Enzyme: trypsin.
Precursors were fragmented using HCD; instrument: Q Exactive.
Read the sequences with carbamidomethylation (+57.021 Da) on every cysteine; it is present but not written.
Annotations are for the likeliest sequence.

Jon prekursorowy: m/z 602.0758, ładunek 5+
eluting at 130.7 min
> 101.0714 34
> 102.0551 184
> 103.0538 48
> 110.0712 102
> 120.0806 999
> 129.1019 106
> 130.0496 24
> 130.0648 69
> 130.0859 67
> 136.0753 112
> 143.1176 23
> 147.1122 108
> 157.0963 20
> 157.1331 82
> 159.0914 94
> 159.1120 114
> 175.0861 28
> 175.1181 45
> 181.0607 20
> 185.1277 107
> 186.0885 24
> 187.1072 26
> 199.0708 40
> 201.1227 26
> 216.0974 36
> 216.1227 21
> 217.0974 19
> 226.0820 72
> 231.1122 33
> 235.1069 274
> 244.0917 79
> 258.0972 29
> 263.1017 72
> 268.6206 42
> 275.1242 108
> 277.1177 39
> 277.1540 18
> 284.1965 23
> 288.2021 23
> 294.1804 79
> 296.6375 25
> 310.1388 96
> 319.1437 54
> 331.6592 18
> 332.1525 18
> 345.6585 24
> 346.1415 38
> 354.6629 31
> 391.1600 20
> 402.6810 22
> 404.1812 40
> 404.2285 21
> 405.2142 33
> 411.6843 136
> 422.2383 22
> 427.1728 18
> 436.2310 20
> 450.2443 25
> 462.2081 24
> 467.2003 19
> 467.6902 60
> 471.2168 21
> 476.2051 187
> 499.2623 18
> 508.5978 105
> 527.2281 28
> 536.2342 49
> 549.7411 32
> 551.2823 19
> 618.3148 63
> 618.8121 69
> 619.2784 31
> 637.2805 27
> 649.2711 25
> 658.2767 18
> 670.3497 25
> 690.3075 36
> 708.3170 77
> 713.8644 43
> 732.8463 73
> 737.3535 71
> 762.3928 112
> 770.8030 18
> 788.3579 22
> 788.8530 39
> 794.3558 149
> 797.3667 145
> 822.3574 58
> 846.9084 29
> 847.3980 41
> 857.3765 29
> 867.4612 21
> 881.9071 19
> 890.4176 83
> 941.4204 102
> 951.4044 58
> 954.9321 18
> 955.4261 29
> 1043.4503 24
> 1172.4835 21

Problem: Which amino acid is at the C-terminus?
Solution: K, that is, lysine.

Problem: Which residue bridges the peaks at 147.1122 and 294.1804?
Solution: Subtraction gives 147.0682, which matches the residue mass of phenylalanine (F) (147.0684).

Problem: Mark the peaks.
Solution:
- 147.1122: y1 +K
- 294.1804: y2 +F
- 422.2383: y3 +Q
- 551.2823: y4 +E
- 737.3535: y5 +W
- 618.3148: y9++
- 732.8463: y11++ +ND
- 797.3667: y12++ +E
- 846.9084: y13++ +V
- 890.4176: y14++ +S
- 954.9321: y15++ +E
- 275.1242: b2 +HH
- 536.2342: b4 +FN
- 268.6206: b4++
- 637.2805: b5 +T
- 319.1437: b5++
- 708.3170: b6 +A
- 354.6629: b6++
- 822.3574: b7 +N
- 411.6843: b7++
- 951.4044: b8 +E
- 476.2051: b8++
- 549.7411: b9++ +F
- 129.1019: y1-H2O
- 130.0859: y1-NH3
- 277.1540: y2-NH3
- 404.2285: y3-H2O
- 405.2142: y3-NH3
- 788.3579: y12-H2O++
- 788.8530: y12-NH3++
- 881.9071: y14-NH3++
- 404.1812: b3-H2O
- 619.2784: b5-H2O
- 310.1388: b5-H2O++
- 690.3075: b6-H2O
- 345.6585: b6-H2O++
- 402.6810: b7-H2O++
- 467.2003: b8-H2O++
- 467.6902: b8-NH3++
- 649.2711: b11-NH3++
- 159.1120: int. SV-CO
- 186.0885: int. AN
- 187.1072: int. SV
- 216.0974: int. NT
- 226.0820: int. NE-H2O
- 244.0917: int. NE
- 277.1177: int. EF
- 391.1600: int. NEF
- 499.2623: int. NDLR
- 101.0714: Imm-Q
- 102.0551: Imm-E
- 110.0712: Imm-H
- 120.0806: Imm-F
- 159.0914: Imm-W
- 618.8121: y9++ M+1
- 955.4261: y15++ M+1

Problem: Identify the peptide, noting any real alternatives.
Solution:
  HHFNTANEFESVENDLRNDWEQFK (99%)

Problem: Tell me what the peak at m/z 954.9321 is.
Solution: What appears at m/z 954.9321 is y15++, namely the last 15 residues (ESVENDLRNDWEQFK), charge 2+.

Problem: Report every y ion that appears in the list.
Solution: y1, y2, y3, y4, y5, y9, y11, y12, y13, y14 and y15.